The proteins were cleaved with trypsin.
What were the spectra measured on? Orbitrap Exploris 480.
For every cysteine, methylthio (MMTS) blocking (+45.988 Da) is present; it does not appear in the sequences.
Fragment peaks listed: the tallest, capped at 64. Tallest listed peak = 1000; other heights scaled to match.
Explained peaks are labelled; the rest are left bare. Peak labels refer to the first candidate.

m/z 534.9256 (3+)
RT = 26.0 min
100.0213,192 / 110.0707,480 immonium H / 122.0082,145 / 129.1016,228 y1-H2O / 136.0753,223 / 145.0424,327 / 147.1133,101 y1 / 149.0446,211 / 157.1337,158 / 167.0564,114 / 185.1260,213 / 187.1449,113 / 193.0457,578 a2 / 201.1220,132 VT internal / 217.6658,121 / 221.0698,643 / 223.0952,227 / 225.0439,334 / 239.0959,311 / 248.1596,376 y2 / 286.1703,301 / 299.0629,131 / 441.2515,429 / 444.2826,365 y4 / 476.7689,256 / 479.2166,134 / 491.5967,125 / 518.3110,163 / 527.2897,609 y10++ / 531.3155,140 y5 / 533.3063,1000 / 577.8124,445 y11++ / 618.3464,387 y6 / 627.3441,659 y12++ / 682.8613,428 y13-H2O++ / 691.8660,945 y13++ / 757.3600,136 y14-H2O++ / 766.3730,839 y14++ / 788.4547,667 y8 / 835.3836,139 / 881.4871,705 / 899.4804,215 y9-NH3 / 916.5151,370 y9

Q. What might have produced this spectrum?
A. ACEVTHQGLSSPVTK - 99%

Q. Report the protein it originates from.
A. Immunoglobulin kappa constant (IGKC, P01834), residues 86 to 100; number of other genes with the same peptide: 1.

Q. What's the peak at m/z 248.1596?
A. At m/z 248.1596 the ion is y2, which denotes the last 2 residues (TK), charge 1+.